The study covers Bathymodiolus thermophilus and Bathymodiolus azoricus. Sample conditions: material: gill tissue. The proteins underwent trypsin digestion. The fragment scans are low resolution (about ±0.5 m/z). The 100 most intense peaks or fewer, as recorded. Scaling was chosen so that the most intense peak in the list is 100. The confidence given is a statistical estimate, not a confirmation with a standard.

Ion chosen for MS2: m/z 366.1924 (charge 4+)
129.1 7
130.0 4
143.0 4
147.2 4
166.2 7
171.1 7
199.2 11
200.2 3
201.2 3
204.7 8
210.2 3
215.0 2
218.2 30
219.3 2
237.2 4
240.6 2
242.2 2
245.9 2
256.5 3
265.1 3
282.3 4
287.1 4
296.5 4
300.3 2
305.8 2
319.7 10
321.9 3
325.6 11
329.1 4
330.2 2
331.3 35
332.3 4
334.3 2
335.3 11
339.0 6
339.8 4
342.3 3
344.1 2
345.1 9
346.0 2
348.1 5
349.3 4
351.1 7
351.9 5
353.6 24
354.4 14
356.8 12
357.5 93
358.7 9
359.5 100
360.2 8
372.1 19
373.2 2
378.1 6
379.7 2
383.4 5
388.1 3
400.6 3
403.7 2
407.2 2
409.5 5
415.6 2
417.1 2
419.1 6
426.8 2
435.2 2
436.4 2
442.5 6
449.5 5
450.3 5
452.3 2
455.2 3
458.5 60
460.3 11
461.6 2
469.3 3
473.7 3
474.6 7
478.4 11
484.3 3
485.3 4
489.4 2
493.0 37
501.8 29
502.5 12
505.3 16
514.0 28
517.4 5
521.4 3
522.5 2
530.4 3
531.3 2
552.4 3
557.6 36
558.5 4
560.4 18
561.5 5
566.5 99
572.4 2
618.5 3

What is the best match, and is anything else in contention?
VHAQAAHEASEIAK (high, 99%)

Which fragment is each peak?
566.5 [b11^2] | 458.5 [b9^2] | 493.0 [b10-H2O^2] | 557.6 [b11-H2O^2] | 331.3 [y3] | 218.2 [y2] | 501.8 [b10^2] | 514.0 [y10^2] | 560.4 [b6-H2O] | 478.4 [y9^2] | 460.3 [y4] | 561.5 [b6-H2O iso1] | 237.2 [b2] | 147.2 [y1] | 618.5 [y6]

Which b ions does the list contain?
b2, b9, b10 and b11.